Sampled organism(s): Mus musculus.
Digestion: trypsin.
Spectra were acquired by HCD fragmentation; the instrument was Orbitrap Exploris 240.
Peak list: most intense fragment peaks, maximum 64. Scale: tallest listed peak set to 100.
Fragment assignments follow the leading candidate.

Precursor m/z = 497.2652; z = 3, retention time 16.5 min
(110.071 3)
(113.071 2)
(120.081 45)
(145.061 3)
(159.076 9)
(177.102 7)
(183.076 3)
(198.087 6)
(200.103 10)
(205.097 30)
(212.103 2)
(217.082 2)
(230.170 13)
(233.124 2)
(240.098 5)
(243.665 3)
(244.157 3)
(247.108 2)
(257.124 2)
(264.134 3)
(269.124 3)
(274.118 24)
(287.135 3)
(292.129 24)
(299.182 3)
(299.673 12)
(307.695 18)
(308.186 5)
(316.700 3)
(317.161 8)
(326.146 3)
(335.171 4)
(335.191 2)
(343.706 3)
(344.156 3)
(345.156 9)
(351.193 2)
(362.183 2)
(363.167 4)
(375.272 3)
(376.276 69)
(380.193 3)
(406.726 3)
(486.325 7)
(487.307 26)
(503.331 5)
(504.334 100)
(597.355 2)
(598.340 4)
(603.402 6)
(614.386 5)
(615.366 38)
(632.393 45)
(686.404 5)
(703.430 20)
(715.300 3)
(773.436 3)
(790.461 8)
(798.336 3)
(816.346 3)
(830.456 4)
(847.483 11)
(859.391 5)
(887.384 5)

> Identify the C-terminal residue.
K (lysine).

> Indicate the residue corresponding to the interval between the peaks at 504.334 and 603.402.
With a residue mass of 99.068, valine (V) matches the gap of 99.068.

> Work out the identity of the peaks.
217.082 → a2
230.170 → whole tag
244.157 → y2-NH3 2+
269.124 → int. GQT-H2O
287.135 → int. GQT
376.276 → y1
486.325 → y2-H2O
487.307 → y2-NH3
504.334 → y2
603.402 → y3
715.300 → b6
798.336 → b7-H2O
816.346 → b7
859.391 → a8
887.384 → b8

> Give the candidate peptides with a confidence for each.
1. DEERGQTAVQK(tmt) - 0.99

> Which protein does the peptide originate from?
Carbonyl reductase [NADPH] 1 (Cbr1, P48758), residues 39 to 49.